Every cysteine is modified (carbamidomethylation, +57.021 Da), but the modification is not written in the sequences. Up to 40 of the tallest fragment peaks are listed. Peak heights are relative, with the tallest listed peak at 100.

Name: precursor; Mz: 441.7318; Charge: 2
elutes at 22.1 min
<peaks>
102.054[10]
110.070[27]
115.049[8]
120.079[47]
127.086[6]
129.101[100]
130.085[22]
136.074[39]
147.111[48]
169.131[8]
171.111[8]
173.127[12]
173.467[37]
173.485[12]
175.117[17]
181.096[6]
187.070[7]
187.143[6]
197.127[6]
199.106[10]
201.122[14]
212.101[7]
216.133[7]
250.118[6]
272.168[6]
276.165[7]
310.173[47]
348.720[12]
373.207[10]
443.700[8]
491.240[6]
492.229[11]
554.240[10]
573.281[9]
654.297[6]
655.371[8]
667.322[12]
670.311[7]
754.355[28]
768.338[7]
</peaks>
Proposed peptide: KSIEDYK
Probability: 0.99
Other contenders: none
Elemental formula: C39H63N9O14
Theoretical neutral mass: 881.4494 Da
Precursor mass error: -0.5 ppm
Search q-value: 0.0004
Order not shown by the fragments: E4-D5
Fragment assignments: 102.054: immonium E, 129.101: y1-H2O, 130.085: y1-NH3, 136.074: immonium Y, 147.111: y1, 199.106: b2-NH3, 216.133: b2, 310.173: y2, 554.240: y4, 573.281: b5, 667.322: y5, 754.355: y6

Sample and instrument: Sample from Labeo rohita. Experimental condition: material: intestine tissue; treatment: vehicle (PBS injection); time: 48 hours post infection. The sample was digested using trypsin. Acquisition details: instrument Orbitrap Fusion, fragmentation HCD.